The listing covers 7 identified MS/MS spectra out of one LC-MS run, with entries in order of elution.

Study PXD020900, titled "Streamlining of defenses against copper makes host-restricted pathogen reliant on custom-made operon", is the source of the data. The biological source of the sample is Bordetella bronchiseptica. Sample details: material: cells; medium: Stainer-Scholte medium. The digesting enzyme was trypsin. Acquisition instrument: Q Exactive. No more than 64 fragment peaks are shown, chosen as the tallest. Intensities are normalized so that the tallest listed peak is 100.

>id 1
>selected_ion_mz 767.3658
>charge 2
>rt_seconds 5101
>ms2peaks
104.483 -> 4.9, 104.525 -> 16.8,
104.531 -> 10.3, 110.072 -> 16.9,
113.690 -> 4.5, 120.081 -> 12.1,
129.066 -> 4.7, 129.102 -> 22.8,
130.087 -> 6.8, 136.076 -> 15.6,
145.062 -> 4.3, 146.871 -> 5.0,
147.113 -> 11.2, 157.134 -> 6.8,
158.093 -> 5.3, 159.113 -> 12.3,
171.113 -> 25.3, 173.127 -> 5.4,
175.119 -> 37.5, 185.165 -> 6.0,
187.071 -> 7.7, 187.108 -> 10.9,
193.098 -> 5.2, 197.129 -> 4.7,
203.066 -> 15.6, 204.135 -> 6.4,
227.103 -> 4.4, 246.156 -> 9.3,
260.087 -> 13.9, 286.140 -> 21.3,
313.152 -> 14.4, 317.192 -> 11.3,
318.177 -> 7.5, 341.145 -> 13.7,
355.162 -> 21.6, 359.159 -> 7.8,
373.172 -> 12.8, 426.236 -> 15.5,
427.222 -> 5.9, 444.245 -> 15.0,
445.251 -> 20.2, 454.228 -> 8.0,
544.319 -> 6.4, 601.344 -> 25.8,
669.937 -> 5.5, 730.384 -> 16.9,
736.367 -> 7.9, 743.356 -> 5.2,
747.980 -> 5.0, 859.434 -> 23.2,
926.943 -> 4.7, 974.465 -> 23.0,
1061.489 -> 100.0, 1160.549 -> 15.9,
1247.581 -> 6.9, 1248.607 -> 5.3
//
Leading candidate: LGDSVSDEEGVQAAR picked at isotope +1 [near certain, 99%]
Explained intensity: 62% | Bonds covered: 13 of 14 | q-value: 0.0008
Marked peaks: {"y1-NH3": 158.093, "internal-SV-CO": 159.113, "b2": 171.113, "y1": 175.119, "internal-EG": 187.071, "internal-SV": 187.108, "internal-DS": 203.066, "y2": 246.156, "internal-GDS": 260.087, "b3": 286.140, "y3": 317.192, "b4-H2O": 355.162, "internal-GDSV": 359.159, "b4": 373.172, "y4": 445.251, "b5-H2O": 454.228, "y5": 544.319, "y6": 601.344, "y7": 730.384, "y8": 859.434, "y9": 974.465, "y10": 1061.489, "y11": 1160.549, "y12": 1247.581}

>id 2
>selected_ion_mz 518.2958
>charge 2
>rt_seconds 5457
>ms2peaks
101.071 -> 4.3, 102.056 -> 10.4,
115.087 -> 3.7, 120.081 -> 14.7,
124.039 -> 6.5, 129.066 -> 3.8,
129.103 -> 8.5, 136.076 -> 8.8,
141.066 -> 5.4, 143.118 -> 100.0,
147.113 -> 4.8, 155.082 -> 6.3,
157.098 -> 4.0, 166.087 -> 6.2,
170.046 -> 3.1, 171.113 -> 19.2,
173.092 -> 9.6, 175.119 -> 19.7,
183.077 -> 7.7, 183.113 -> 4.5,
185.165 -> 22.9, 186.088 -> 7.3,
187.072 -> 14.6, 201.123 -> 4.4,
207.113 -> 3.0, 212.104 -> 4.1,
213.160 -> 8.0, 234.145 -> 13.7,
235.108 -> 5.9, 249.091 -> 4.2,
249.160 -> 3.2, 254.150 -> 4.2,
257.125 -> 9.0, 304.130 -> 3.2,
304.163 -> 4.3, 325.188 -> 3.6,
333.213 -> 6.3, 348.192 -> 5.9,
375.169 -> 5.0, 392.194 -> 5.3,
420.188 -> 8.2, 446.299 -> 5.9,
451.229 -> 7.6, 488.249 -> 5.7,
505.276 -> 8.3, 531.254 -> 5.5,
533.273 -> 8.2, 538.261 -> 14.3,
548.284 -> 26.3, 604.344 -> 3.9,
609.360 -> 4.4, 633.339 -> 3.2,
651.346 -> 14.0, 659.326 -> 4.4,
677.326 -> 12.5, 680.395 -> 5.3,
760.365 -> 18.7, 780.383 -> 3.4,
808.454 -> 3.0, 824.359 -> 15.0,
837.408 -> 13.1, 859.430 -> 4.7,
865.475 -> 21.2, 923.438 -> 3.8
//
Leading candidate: AVGGAAYLVSK [near certain, 99%]
Explained intensity: 37% | Bonds covered: 8 of 10 | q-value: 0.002 | Cleavage: one end was not made by the enzyme
Marked peaks: {"y1-H2O": 129.103, "imm(Y)": 136.076, "a2": 143.118, "y1": 147.113, "b2": 171.113, "internal-GGA": 186.088, "y2": 234.145, "internal-GGAA": 257.125, "y3": 333.213, "internal-AYL": 348.192, "y4": 446.299, "y5": 609.360, "y6": 680.395, "y8": 808.454, "y9": 865.475}

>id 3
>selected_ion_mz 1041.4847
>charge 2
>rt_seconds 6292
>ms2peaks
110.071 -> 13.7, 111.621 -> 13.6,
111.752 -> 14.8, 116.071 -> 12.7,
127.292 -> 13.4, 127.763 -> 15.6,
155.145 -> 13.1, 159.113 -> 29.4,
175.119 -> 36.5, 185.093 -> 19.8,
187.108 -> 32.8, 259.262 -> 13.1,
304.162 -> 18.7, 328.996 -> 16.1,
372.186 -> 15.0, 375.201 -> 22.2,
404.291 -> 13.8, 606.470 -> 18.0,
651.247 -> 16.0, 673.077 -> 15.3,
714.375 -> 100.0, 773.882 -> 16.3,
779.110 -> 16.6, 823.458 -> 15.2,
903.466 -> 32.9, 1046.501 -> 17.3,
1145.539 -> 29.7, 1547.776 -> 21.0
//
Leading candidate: SVTTGEGGM[Oxidation]VTTNDPELAER picked at isotope +2 [very likely, 90%]
Explained intensity: 44% | Bonds covered: 6 of 19 | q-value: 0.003
Marked peaks: {"a2": 159.113, "y1": 175.119, "b2": 187.108, "y2": 304.162, "y3": 375.201, "y6": 714.375, "y10": 1145.539}

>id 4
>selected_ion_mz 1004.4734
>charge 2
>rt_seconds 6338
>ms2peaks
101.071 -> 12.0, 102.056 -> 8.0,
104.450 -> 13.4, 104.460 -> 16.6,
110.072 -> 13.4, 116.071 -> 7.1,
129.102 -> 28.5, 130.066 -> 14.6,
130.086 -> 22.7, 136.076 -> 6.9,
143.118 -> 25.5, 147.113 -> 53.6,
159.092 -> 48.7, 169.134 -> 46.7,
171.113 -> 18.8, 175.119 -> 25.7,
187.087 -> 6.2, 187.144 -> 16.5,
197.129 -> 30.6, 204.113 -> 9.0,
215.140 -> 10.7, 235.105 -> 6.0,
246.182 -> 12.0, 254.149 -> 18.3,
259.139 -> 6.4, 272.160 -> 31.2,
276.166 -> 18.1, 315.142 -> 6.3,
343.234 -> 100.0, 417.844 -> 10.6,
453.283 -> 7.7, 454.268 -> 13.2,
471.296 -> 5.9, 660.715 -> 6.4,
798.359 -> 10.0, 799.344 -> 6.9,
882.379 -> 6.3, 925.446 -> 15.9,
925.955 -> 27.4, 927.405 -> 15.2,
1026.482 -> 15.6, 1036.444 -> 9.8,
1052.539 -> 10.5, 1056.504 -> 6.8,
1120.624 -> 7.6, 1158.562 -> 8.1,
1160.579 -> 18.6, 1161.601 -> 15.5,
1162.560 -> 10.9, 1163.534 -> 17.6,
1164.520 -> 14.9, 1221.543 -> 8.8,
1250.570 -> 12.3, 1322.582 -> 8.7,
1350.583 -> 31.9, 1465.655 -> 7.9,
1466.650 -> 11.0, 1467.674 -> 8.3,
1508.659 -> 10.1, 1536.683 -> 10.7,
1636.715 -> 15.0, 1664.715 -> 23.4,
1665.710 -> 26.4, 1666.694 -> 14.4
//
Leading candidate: LTEYERDEQGEWQPVK picked at isotope +1 [near certain, 99%]
Explained intensity: 45% | Bonds covered: 8 of 15 | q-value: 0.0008
Marked peaks: {"imm(Q)": 101.071, "imm(E)": 102.056, "y1-H2O": 129.102, "y1-NH3": 130.086, "imm(Y)": 136.076, "y1": 147.113, "imm(W)": 159.092, "a2": 187.144, "b2-H2O": 197.129, "b2": 215.140, "y2": 246.182, "y3": 343.234, "y4-H2O": 453.283, "y4-NH3": 454.268, "y4": 471.296, "b9": 1164.520, "b10": 1221.543, "a11": 1322.582, "b11": 1350.583, "b13": 1664.715, "b13 isotope": 1665.710}

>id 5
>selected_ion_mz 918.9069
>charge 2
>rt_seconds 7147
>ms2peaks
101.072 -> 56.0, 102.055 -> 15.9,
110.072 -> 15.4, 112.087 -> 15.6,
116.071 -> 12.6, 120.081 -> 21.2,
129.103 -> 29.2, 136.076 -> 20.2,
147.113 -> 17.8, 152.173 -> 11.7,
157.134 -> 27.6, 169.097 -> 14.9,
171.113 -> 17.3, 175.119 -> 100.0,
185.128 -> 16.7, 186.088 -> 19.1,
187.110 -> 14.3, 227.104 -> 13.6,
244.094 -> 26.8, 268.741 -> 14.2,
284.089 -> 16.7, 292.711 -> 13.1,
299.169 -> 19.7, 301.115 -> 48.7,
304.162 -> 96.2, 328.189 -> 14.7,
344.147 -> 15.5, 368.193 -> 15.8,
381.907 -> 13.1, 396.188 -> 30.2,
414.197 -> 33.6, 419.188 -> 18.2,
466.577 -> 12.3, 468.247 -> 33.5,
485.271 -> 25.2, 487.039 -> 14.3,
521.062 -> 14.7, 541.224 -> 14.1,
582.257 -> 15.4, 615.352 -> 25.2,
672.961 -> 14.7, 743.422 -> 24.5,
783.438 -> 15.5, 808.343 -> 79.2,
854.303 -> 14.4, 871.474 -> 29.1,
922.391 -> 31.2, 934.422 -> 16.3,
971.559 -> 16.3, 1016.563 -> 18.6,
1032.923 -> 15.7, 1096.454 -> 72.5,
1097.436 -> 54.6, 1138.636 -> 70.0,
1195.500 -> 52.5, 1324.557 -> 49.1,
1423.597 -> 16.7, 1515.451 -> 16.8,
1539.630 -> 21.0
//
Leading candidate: LGQDVEVC[Propionamide]NPEYDER [very likely, 90%]
Explained intensity: 55% | Bonds covered: 12 of 14 | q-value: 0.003
Marked peaks: {"imm(Q)": 101.072, "imm(E)": 102.055, "imm(R-NH3)": 112.087, "imm(Y)": 136.076, "b2": 171.113, "y1": 175.119, "internal-GQ": 186.088, "internal-PE": 227.104, "internal-QD": 244.094, "b3": 299.169, "internal-GQD": 301.115, "y2": 304.162, "internal-VEV": 328.189, "internal-DVE": 344.147, "b4-H2O": 396.188, "b4": 414.197, "y3": 419.188, "y4": 582.257, "y6": 808.343, "y7": 922.391, "y8": 1096.454, "y9": 1195.500, "y10": 1324.557, "y11": 1423.597}

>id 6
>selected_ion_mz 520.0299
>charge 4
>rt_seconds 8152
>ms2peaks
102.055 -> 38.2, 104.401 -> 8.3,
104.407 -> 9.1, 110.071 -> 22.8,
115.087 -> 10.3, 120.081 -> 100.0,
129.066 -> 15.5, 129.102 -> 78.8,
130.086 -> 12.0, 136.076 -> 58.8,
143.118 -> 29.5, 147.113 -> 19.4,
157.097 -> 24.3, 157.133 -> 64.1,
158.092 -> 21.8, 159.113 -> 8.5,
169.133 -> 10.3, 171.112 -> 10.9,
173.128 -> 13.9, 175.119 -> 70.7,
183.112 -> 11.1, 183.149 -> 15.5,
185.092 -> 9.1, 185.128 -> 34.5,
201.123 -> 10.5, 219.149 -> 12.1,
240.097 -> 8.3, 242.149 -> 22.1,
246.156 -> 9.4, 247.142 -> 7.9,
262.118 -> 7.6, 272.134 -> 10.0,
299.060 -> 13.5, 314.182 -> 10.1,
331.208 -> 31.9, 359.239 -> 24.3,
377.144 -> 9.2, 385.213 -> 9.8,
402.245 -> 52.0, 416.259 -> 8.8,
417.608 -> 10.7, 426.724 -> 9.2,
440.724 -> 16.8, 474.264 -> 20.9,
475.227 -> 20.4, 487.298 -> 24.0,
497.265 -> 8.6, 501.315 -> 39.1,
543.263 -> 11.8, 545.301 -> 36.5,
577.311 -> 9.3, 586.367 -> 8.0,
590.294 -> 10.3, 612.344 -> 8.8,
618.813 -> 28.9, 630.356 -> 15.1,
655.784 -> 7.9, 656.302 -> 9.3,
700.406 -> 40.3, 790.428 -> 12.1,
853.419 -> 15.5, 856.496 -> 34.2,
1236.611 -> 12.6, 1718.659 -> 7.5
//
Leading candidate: VFHRDPQLADGPLEVAGVR picked at isotope +1 [near certain, 99%]
Explained intensity: 37% | Bonds covered: 10 of 18 | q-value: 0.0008
Marked peaks: {"imm(E)": 102.055, "imm(H)": 110.071, "imm(F)": 120.081, "y1-NH3": 158.092, "y1": 175.119, "a2": 219.149, "b2": 247.142, "y3-NH3": 314.182, "y3": 331.208, "y4": 402.245, "b7^2": 440.724, "b8^2": 497.265, "y5": 501.315, "b10^2": 590.294, "y6-H2O": 612.344, "b11^2": 618.813, "y6": 630.356, "b11": 1236.611}

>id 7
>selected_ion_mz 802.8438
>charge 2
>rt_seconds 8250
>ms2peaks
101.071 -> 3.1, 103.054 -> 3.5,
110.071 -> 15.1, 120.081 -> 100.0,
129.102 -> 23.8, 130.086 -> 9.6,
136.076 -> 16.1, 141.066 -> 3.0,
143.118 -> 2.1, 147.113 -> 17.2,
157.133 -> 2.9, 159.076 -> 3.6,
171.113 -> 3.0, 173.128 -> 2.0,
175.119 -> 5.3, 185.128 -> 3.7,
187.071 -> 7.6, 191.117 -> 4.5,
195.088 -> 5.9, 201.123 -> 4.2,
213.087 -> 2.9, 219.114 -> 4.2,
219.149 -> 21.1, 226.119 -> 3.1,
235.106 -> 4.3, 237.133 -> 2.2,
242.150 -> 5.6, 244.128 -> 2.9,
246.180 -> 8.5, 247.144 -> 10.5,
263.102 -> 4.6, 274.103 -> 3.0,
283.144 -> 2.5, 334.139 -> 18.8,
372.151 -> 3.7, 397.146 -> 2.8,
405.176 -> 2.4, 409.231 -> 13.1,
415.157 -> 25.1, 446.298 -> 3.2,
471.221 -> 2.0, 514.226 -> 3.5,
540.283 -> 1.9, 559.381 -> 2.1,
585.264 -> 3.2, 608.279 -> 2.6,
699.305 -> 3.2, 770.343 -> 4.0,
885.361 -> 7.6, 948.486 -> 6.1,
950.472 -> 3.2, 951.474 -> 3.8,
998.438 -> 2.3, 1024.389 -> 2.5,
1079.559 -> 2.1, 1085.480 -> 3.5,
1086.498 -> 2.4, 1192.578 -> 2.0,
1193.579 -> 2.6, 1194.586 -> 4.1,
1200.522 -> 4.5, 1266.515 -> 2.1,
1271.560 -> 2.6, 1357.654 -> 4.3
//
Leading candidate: ADFADSIDANAVHGSD [near certain, 99%]
Explained intensity: 55% | Bonds covered: 10 of 15 | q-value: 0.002 | Cleavage: one end was not made by the enzyme
Marked peaks: {"imm(H)": 110.071, "imm(F)": 120.081, "internal-AV-CO": 143.118, "a2": 159.076, "internal-AV": 171.113, "internal-SI-CO": 173.128, "b2": 187.071, "internal-FA-CO": 191.117, "internal-HG": 195.088, "internal-SI": 201.123, "internal-FA": 219.114, "internal-DF-CO": 235.106, "internal-VH": 237.133, "internal-DF": 263.102, "internal-ADS": 274.103, "b3": 334.139, "internal-DANA": 372.151, "y4-H2O": 397.146, "b4": 405.176, "y4": 415.157, "y5": 514.226, "y6": 585.264, "y7": 699.305, "y8": 770.343, "y9": 885.361, "y11": 1085.480, "y12": 1200.522, "y13": 1271.560}